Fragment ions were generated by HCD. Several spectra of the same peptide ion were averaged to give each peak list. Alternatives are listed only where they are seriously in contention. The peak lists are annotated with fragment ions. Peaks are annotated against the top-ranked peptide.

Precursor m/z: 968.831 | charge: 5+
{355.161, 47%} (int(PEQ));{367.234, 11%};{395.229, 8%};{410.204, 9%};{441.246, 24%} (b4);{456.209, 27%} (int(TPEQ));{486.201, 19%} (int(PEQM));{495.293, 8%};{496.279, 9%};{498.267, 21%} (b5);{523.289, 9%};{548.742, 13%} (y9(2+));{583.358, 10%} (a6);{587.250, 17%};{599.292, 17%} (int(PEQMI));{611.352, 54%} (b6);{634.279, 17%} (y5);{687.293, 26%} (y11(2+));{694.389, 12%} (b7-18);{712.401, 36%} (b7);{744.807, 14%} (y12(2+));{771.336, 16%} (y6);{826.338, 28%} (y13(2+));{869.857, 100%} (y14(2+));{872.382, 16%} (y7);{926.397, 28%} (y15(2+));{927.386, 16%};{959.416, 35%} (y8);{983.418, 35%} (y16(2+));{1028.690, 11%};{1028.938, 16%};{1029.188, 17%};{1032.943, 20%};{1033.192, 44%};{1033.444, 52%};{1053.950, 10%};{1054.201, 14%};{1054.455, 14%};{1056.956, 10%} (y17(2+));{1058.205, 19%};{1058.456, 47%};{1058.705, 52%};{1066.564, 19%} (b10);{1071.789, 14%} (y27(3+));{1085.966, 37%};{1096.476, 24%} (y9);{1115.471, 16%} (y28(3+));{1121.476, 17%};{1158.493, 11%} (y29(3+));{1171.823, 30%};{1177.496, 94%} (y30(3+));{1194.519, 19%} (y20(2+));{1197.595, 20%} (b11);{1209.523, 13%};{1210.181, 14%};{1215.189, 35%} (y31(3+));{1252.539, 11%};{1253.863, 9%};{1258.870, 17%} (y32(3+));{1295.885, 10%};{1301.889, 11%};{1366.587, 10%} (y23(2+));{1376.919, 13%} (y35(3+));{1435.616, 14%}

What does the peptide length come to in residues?
42 residues.

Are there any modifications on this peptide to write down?
No.

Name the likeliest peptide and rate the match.
AQQLGITPEQMIGEMSQEHQTDFAGFNISYDNYHSTHSEENR, high, 99%